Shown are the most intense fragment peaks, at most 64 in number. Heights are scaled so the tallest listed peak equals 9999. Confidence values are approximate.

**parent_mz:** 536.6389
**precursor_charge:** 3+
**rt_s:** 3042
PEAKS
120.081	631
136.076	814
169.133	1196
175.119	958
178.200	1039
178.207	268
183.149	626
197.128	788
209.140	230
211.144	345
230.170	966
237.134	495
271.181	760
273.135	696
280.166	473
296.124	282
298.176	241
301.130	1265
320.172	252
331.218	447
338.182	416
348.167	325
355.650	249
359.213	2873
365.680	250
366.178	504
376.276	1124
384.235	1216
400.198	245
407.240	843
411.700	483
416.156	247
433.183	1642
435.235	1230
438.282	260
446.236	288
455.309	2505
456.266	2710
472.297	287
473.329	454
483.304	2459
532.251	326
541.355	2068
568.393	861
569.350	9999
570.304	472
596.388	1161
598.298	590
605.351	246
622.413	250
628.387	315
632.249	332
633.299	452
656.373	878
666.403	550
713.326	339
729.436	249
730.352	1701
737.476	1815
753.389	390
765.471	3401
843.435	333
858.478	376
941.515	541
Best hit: (+229.16)-EPIPVLPTVHYN
Estimated probability: 0.99
Could also be: -
Formula: C73[13C]4H119N16[15N]O20; Matched intensity: 66%; Bonds covered: 10 of 11; Source protein: Succinate dehydrogenase [ubiquinone] flavoprotein subunit, mitochondrial (Sdha, Q8K2B3); Precursor neutral mass: 1606.895 Da; Specificity: one end was not made by the enzyme; Residues the ladder does not order: Y11-N12
Peaks accounted for: 136.076 imm Y | 169.133 int. PV-CO | 183.149 int. PI-CO | 197.128 int. PV | 209.140 int. VH-CO | 211.144 int. PI | 230.170 cleaved tag | 237.134 int. VH | 273.135 int. HY-CO | 280.166 int. PTV-H2O | 296.124 y2 | 298.176 int. PTV | 301.130 int. HY | 320.172 int. TVH-H2O | 331.218 a1 | 338.182 int. TVH | 359.213 b1 | 365.680 y6^2 | 400.198 int. VHY | 416.156 y3-NH3 | 433.183 y3 | 435.235 int. PTVH | 456.266 b2 | 532.251 y4 | 541.355 a3 | 569.350 b3 | 598.298 int. PTVHY | 633.299 y5 | 666.403 b4 | 713.326 y6-NH3 | 730.352 y6 | 737.476 a5 | 765.471 b5 | 843.435 y7

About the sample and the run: The sample was obtained from Mus musculus. The sample: run type: fraction series; material: liver; genotype: Hlcs floxed; time: 24 h fasted; tmt mix: eGFP-injected control and iCre-injected Hlcs liver knockout; fraction: 2. The proteins were cleaved with trypsin. Which instrument and fragmentation? Orbitrap Fusion Lumos and HCD.